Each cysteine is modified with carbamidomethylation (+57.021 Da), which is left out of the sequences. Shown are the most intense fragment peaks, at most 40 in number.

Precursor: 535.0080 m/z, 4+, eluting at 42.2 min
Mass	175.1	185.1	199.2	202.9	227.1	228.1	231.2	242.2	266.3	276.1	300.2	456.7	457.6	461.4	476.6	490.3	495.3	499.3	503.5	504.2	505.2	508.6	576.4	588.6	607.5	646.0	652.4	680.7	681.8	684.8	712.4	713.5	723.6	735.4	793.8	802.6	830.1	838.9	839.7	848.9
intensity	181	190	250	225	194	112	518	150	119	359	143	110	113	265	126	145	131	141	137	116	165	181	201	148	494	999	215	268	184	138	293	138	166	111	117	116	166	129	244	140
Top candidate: N[Deamidated]SDGFFTHKLHEFDGKTR, moderate
Neutral mass: 2136.003 Da
Matched peaks: y1 (175.1), b2-H2O (185.1), b2 or y3++ (202.9), y4++ (231.2), y2 (276.1), b3-H2O (300.2), y4 (461.4), y8++ (495.3), b5-H2O (504.2), b5-NH3 (505.2), y5 (576.4), y14+++ (588.6), y15+++ (607.5), y16+++ (646.0), y11++ (684.8), y6 (723.6), b14-H2O++ (830.1), b14++ (838.9)

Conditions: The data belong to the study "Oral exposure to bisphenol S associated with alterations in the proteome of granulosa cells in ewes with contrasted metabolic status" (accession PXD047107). The sample was prepared from Ovis aries. Sample details: strain: Ile-de-France; material: granulosa cells from preovulatory follicles; fraction: gel band 2. The proteins had been digested by trypsin. Measured on LTQ Orbitrap Velos. Fragment masses are of low resolution, good to about 0.5 m/z.